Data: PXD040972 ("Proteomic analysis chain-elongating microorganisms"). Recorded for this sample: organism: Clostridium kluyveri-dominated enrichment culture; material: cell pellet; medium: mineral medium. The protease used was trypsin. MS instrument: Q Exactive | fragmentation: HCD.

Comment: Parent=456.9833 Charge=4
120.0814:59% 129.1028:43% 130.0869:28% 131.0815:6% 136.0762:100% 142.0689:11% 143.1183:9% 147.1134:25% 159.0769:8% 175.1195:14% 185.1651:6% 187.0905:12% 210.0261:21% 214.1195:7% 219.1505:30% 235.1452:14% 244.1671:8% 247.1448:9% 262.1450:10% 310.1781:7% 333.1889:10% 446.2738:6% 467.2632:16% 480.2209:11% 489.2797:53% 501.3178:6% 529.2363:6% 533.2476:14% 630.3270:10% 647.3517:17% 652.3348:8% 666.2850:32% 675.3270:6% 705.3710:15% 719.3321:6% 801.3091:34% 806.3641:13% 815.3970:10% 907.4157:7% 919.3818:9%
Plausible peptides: {"KQLNYLGTTSGRDEDK": "90%"}
Elemental formula: C76H125N23O29; Error: +1.5 ppm; Matched intensity: 42%; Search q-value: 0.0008; Measured neutral mass: 1823.904 Da; Order not fixed by the main ion series: K1-Y5, G7-T8, G11-E14
Interpreted peaks: 129.1028 is y1-H2O, 130.0869 is y1-NH3, 136.0762 is imm Y, 147.1134 is y1, 187.0905 is y3-H2O^2, 262.1450 is y2, 467.2632 is b4-NH3, 533.2476 is y10^2, 630.3270 is b5-NH3, 647.3517 is b5, 719.3321 is y6, 806.3641 is y7, 907.4157 is y8